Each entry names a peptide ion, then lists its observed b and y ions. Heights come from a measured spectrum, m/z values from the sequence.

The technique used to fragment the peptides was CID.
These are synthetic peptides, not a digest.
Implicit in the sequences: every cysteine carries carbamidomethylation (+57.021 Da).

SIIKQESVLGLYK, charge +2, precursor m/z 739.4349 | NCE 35
310.176 6 y2
314.207 2 b3
350.205 1 b6++
390.237 1 y7++
423.260 1 y3
442.302 2 b4
443.256 1 b8++
480.282 11 y4
499.798 1 b9++
528.308 1 b10++
570.361 7 b5
582.835 22 y10++
593.366 10 y5
639.377 100 y11++
666.382 3 b12++
692.434 3 y6
695.919 3 y12++
699.404 5 b6
779.466 14 y7
786.436 1 b7
885.504 3 b8
908.509 19 y8
998.588 5 b9
1036.567 43 y9
1055.609 4 b10
1164.662 14 y10
1168.694 9 b11
1277.746 5 y11
1331.757 4 b12

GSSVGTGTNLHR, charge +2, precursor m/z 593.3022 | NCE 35
175.119 5 y1
232.093 1 b3
312.178 19 y2
331.161 4 b4
349.191 2 y6++
388.183 3 b5
399.714 5 y7++
425.262 11 y3
428.225 24 y8++
477.759 30 y9++
489.230 3 b6
506.246 1 b11++
521.275 32 y10++
539.305 16 y4
546.252 2 b7
564.791 5 y11++
640.353 15 y5
647.299 1 b8
697.374 56 y6
761.342 1 b9
798.422 31 y7
855.443 100 y8
874.427 5 b10
954.512 6 y9
1011.485 14 b11
1041.544 1 y10

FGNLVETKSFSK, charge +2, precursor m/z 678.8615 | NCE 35
205.097 4 b2
234.145 8 y2
319.140 30 b3
349.198 1 y6++
381.213 13 y3
432.224 14 b4
445.243 4 b8++
463.253 2 y8++
468.245 30 y4
519.795 11 y9++
531.293 20 b5
562.293 2 b10++
576.817 15 y10++
596.340 16 y5
605.327 27 y11++
660.335 58 b6
697.388 33 y6
761.383 3 b7
826.430 88 y7
889.478 7 b8
925.499 100 y8
976.510 6 b9
1038.583 10 y9
1123.578 8 b10
1152.626 3 y10
1209.647 13 y11
1210.610 22 b11

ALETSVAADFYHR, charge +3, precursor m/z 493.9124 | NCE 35
156.593 1 y2++
175.119 1 y1
185.128 7 b2
238.124 1 y3++
311.658 1 y4++
312.178 1 y2
314.171 1 b3
369.172 1 y5++
404.690 1 y6++
415.219 1 b4
440.209 3 y7++
475.241 1 y3
502.251 1 b5
533.259 5 y9++
583.783 19 y10++
601.319 1 b6
622.310 1 y4
648.304 100 y11++
653.309 1 b12++
672.356 1 b7
704.846 2 y12++
737.337 1 y5
743.393 1 b8
808.374 1 y6
858.420 1 b9
879.411 1 y7
978.479 1 y8
1005.489 1 b10
1065.511 1 y9
1168.552 1 b11

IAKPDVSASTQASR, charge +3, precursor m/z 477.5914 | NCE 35
157.115 5 b3++
167.098 1 y3++
175.119 14 y1
185.128 5 b2
231.127 5 y4++
262.151 100 y2
263.155 6 b5++
281.651 18 y5++
312.689 6 b6++
313.223 5 b3
325.167 20 y6++
333.188 49 y3
356.205 12 b7++
360.685 11 y7++
391.724 52 b8++
404.201 15 y8++
410.276 3 b4
435.240 31 b9++
453.736 6 y9++
461.247 85 y4
485.764 5 b10++
511.249 2 y10++
525.303 2 b5
549.793 39 b11++
559.775 5 y11++
562.294 40 y5
585.312 35 b12++
623.823 15 y12++
624.372 23 b6
628.828 5 b13++
649.326 41 y6
659.341 10 y13++
711.404 15 b7
720.363 12 y7
782.441 24 b8
807.396 2 y8
869.473 8 b9
970.520 7 b10